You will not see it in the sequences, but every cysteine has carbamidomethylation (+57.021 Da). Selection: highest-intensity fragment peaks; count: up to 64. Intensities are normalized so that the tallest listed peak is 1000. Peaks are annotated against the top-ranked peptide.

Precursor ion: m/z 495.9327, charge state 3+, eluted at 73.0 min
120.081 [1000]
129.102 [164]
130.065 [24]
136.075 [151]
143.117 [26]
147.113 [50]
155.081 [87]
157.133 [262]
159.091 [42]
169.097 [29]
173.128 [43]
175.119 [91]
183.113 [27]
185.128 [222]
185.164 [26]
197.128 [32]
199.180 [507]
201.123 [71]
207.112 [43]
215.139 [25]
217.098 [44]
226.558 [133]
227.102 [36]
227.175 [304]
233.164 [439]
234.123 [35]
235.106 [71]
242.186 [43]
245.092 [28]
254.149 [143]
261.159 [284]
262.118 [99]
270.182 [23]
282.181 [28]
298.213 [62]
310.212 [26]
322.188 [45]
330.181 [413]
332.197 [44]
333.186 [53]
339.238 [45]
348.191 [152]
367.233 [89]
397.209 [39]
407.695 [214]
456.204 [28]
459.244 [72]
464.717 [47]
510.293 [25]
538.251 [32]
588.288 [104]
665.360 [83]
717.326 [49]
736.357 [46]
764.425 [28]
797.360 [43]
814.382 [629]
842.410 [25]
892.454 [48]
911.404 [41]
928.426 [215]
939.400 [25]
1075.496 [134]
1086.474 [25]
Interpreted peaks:
120.081,imm. F
157.133,LA-CO internal
175.119,y1
185.128,LA internal
199.180,a2
227.102,PE internal
227.175,b2
233.164,LF-CO internal
234.123,FN-CO internal
261.159,LF internal
262.118,FN internal
298.213,b3
322.188,y2
332.197,ALF internal
407.695,y6++
456.204,y7-NH3++
459.244,y3
464.717,y7++
538.251,y8++
588.288,y4
717.326,y5
797.360,y6-NH3
814.382,y6
911.404,y7-NH3
928.426,y7
1075.496,y8
Ranked matches:
#1 ILALFNPEEHFR - 99%
Mods: none | Calculated mass: 1484.7776 Da | Error: -0.9 ppm | From protein: Bacterial cell division membrane protein (Ferpe_1291, H9UCX8) | Position in protein: 195-206 | Precursor neutral mass: 1484.776 Da

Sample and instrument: The origin of the sample is Fervidobacterium pennivorans DSM 9078. Recorded for this sample: strain: DSM 9078; genome: CP003260. Digestion of the proteins employed trypsin. Instrument | Orbitrap Exploris 480.